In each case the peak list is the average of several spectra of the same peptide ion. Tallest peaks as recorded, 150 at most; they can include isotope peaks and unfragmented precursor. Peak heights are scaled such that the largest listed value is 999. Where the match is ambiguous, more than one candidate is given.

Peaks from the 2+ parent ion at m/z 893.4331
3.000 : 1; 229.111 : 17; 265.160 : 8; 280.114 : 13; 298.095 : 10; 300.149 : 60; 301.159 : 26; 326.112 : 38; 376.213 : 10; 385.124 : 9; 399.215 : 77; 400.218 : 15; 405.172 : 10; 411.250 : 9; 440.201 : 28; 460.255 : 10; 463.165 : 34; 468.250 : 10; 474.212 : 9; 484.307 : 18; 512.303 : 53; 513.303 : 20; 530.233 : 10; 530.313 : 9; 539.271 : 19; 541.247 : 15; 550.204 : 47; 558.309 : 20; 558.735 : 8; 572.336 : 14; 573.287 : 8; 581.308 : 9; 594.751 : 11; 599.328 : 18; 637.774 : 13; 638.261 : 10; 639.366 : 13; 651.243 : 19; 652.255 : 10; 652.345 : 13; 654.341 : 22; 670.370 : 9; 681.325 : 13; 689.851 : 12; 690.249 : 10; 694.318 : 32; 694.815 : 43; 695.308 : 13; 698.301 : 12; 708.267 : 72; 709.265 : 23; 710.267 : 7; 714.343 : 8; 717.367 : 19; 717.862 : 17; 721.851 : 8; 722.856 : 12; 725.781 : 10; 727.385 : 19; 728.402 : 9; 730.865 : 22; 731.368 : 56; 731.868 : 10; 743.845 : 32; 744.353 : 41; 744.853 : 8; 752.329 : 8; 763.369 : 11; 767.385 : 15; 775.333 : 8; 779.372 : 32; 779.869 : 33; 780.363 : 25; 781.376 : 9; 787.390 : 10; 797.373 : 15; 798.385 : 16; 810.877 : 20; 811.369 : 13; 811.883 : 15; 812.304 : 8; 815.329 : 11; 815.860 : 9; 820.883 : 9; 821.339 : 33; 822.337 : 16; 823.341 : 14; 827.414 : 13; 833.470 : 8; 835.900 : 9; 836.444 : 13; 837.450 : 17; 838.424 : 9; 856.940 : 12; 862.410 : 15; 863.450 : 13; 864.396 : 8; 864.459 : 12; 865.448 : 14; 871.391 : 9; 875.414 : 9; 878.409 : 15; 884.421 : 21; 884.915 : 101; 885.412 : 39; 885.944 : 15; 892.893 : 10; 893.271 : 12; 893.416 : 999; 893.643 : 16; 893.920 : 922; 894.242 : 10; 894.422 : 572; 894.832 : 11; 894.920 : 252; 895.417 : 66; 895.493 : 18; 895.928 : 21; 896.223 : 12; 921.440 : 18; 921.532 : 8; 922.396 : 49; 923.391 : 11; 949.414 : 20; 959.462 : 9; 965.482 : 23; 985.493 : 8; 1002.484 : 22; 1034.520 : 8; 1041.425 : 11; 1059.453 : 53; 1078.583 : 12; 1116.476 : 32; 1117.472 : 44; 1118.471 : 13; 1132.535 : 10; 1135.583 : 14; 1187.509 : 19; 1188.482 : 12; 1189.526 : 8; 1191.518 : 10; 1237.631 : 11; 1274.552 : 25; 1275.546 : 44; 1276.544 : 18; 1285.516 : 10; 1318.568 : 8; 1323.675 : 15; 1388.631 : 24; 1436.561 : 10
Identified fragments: y2 +C[Carbamidomethyl]F (326.112) | y3 +H (463.165) | y4 +S (550.204) | y5 +T (651.243) | y6 +G (708.267) | y7 +I (821.339) | y8 +T (922.396) | y9 +H (1059.453) | y9^2 (530.233) | y10 +G (1116.476) | y10^2 (558.735) | y11 +A (1187.509) | y12 +S (1274.552) | y12^2 (637.774) | y13^2 +L (694.318) | y14^2 +V (743.845) | y15^2 +A (779.372) | y16^2 +L (835.900) | b2 +DL (229.111) | b3 +A (300.149) | b4 +V (399.215) | b5 +L (512.303) | b6 +S (599.328) | b7 +A (670.370) | b8 +G (727.385) | b10 +HT (965.482) | b11 +I (1078.583) | b12 +G (1135.583) | b14 +TS (1323.675) | b15^2 +H (730.865) | b16^2 +C[Carbamidomethyl] (810.877) | y6-H2O (690.249) | y9-H2O (1041.425) | b6-H2O (581.308) | b7-H2O (652.345) | b15-H2O^2 (721.851) | a5 (484.307) | p-H2O^2 (884.421) | p-NH3^2 (884.915) | p^2 (893.416) | internal HC[Carbamidomethyl] (298.095) | internal SHC[Carbamidomethyl] (385.124) | b4 iso1 (400.218) | b5 iso1 (513.303) | y5 iso1 (652.255) | y13^2 iso1 (694.815) | y13^2 iso2 (695.308) | y6 iso1 (709.265) | y6 iso2 (710.267) | y14^2 iso1 (744.353) | y14^2 iso2 (744.853) | y15^2 iso1 (779.869) | y15^2 iso2 (780.363) | b16^2 iso1 (811.369) | b16^2 iso2 (811.883) | y7 iso1 (822.337) | y7 iso2 (823.341) | p-NH3^2 iso1 (885.412) | p^2 iso1 (893.920) | p^2 iso2 (894.422) | p^2 iso3 (894.920) | y8 iso1 (923.391) | y10 iso1 (1117.472) | y10 iso2 (1118.471)
Putative peptide: DLAVLSAGHTIGTSHC[Carbamidomethyl]F, 0.99
Calculated mass: 1784.8516 Da
Order not shown by the fragments: none

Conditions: The analysed material came from Zea mays. Fragmentation used: CID.